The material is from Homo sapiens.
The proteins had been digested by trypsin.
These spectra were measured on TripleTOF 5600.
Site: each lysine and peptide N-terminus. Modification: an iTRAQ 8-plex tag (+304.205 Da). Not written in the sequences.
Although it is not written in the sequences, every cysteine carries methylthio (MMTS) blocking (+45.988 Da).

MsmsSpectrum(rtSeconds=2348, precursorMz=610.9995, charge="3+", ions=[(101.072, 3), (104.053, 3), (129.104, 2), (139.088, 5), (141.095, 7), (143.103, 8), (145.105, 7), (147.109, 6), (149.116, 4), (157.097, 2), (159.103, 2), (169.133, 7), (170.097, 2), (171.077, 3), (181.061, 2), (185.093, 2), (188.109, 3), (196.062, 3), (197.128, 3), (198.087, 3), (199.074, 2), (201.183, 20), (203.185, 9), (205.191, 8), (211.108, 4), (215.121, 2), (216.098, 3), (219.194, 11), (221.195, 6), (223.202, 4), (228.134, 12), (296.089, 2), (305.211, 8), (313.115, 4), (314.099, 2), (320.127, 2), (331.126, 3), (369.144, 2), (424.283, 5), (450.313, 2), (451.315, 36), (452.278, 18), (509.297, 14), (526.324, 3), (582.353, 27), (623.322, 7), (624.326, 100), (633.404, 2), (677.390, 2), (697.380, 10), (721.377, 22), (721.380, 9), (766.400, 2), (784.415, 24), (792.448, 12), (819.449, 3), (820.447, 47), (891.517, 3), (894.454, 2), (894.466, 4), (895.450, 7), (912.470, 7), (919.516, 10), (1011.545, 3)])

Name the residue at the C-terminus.
K, lysine.

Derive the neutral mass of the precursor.
The neutral mass is 1829.977 Da, from (m/z − 1.00728) × 3.

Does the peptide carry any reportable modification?
No modifications to list.

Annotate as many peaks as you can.
y1+ +K 451.315
y2+ +M 582.353
y3+ +D 697.380
y4+ +S 784.415
y5+ +Q 912.470
y6+ +V 1011.545
b1+ +F 452.278
b2+ +G 509.297
b3+ +D 624.326
b4+ +P 721.380
b5+ +V 820.447
b6+ +V 919.516
y4-H2O+ 766.400
y5-H2O+ 894.466
y5-NH3+ 895.450
a1+ 424.283
a5+ 792.448
a6+ 891.517
int PV-CO 169.133
int PV 197.128
int QS-H2O 198.087
int QS 216.098
int VQ 228.134
M immonium 104.053
intact tag 305.211

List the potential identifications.
FGDPVVQSDMK
ID confidence: 99%

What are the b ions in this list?
b1, b2, b3, b4, b5 and b6.